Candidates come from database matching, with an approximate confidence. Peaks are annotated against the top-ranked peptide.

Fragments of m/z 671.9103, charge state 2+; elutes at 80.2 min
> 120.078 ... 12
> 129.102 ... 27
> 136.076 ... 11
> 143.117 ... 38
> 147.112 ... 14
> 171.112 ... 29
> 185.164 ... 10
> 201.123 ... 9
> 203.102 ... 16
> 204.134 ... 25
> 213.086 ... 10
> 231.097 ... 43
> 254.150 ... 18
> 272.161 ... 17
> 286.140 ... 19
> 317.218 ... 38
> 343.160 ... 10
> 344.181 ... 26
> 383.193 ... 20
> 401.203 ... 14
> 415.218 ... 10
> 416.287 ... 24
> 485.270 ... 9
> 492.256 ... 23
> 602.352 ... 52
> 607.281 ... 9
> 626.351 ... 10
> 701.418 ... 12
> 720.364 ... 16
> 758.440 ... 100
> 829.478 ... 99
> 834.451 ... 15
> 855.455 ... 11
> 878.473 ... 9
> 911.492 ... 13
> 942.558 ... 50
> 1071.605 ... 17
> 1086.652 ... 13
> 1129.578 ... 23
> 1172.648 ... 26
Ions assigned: 147.112: y1 +K | 1086.652: y9 | 129.102: y1-18
Candidate: KQLIQEVMLLK
Confidence: low, 60%
Could also be: none
Neutral mass: 1341.806 Da

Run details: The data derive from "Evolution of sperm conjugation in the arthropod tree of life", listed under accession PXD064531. Recorded for this sample: organism: Cuerna striata; material: spermatostyles (pooled from several males); extract: SDS-PAGE gel slice, in-gel tryptic digest; fraction: gel slice 4. Digestion protease: trypsin. Instrument of acquisition: Orbitrap Fusion Lumos.